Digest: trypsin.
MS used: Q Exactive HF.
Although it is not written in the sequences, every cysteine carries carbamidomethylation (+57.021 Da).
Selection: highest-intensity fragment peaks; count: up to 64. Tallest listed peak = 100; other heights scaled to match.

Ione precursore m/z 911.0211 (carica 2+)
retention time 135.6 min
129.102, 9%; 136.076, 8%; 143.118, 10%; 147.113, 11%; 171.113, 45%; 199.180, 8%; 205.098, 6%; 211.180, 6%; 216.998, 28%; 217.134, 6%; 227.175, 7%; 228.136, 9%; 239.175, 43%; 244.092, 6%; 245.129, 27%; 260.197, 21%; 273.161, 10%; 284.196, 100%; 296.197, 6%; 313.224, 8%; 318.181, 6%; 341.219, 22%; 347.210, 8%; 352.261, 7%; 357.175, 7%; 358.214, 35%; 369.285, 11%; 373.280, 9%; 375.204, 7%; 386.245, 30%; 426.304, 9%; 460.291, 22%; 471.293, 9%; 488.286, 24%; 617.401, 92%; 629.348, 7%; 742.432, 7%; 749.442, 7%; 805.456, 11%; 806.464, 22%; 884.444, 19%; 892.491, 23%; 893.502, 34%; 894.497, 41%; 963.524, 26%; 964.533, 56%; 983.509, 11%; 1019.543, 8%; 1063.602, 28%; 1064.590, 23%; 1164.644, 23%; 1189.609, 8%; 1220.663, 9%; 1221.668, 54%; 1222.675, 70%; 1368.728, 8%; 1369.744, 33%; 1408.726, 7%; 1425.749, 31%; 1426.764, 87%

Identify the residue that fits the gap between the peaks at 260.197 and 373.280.
Difference 113.083, in line with leucine or isoleucine (L/I) (residue mass 113.084).

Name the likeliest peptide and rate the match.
{"IGLLGFGTVASGMPFLLK": 0.98}

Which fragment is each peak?
147.113 (y1), 260.197 (y2), 373.280 (y3), 617.401 (y5), 805.456 (y7), 892.491 (y8), 963.524 (y9), 1220.663 (y12), 171.113 (b2), 284.196 (b3), 129.102 (y1-H2O), 143.118 (a2), 318.181 (internal LGF), 341.219 (internal GLLG), 358.214 (internal PFL), 375.204 (internal LGFG), 471.293 (internal PFLL)

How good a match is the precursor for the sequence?
Calculation gives m/z 911.0208, hence an error of +0.3 ppm.